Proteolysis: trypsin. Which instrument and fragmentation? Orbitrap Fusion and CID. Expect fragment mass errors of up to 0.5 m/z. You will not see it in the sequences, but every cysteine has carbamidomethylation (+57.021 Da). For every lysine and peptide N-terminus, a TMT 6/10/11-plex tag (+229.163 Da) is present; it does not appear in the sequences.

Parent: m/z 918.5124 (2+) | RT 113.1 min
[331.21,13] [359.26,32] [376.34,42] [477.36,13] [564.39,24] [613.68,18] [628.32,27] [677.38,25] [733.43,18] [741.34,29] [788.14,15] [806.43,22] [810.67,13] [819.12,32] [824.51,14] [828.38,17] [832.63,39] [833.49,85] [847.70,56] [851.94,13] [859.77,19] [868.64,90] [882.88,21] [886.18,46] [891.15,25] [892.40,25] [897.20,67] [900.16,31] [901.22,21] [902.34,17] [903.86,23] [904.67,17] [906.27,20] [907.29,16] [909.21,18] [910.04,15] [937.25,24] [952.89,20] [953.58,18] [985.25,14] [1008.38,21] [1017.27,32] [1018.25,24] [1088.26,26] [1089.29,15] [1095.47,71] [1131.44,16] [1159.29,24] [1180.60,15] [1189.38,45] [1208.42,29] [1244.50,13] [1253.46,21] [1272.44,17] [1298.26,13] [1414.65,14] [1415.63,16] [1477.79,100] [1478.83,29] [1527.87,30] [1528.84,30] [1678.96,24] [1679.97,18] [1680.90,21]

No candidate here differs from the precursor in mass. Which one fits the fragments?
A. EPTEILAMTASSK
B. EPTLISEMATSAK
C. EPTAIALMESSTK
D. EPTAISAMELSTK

EPTAISAMELSTK, choice D. The matched b and y ions number 3 for A, 3 for B, 10 for C and 16 for D.

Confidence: confident, 99%
Fragment assignments:
331.21  a1
359.26  b1
376.34  y1
477.36  y2
564.39  y3
628.32  b4
677.38  y4
741.34  b5
806.43  y5
828.38  b6
937.25  y6
1008.38  y7
1095.47  y8
1208.42  y9
1477.79  y12
1478.83  y12 isotope